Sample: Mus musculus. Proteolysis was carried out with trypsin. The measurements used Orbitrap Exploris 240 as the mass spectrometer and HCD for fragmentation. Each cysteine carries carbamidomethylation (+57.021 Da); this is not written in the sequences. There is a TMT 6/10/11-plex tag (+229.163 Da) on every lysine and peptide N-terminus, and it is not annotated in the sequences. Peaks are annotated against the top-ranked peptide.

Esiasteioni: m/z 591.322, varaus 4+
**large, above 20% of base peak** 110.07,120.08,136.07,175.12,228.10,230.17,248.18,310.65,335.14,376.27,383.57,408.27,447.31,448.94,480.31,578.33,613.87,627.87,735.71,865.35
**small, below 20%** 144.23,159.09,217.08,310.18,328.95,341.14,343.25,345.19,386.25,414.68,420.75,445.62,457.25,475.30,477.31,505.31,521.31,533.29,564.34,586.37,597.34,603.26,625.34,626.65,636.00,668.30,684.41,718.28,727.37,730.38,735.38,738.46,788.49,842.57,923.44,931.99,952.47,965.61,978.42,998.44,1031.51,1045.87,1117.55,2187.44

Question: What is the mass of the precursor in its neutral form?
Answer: 2361.259 Da; that is (m/z − 1.00728) times 4.

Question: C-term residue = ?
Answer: That is arginine (R).

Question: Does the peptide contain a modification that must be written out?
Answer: Nope.

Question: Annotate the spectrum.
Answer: [(230.17, "cleaved tag"), (578.33, "b6^2"), (120.08, "F immonium"), (310.65, "y4^2"), (627.87, "b7^2"), (335.14, "y2"), (408.27, "b3^2"), (865.35, "y6-NH3"), (175.12, "y1"), (684.41, "b8^2"), (341.14, "internal PEN"), (603.26, "y4-NH3"), (978.42, "y7-NH3"), (521.31, "b5^2"), (345.19, "b1"), (718.28, "y5-NH3")]

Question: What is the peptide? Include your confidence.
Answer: {"DIKPENVLLFDRECR": 0.99}

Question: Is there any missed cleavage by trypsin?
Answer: 1; cleavage was missed after R12.

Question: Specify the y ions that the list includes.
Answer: y1, y2 and y4.